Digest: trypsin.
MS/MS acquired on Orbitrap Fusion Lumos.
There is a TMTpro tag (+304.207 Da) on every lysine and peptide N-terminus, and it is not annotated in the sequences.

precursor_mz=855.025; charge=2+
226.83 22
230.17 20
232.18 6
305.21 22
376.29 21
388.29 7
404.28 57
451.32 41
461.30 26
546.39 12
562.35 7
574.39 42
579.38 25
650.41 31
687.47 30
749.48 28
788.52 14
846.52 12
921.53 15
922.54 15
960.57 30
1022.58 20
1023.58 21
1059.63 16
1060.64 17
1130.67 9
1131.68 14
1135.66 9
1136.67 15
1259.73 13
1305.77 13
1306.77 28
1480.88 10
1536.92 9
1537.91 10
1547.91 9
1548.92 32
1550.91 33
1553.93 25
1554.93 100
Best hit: VGLLTGDVAQK
Est. probability: 0.99
Modifications: only the fixed ones
Monoisotopic mass: 1708.0380 Da
Explained intensity: 59%
Cleavages seen: 9 of 10
Measured neutral mass: 1708.035 Da
Stretches of unproven order: G6-D7
Peaks accounted for: cleaved tag = 305.21 | a1+ = 376.29 | b1+ = 404.28 | y1+ = 451.32 | b2+ = 461.30 | a3+ = 546.39 | y2-NH3+ = 562.35 | b3+ = 574.39 | y2+ = 579.38 | y3+ = 650.41 | b4+ = 687.47 | y4+ = 749.48 | b5+ = 788.52 | y6+ = 921.53 | y6+ M+1 = 922.54 | b7+ = 960.57 | y7+ = 1022.58 | y7+ M+1 = 1023.58 | b8+ = 1059.63 | b8+ M+1 = 1060.64 | b9+ = 1130.67 | y8+ = 1135.66 | y10+ = 1305.77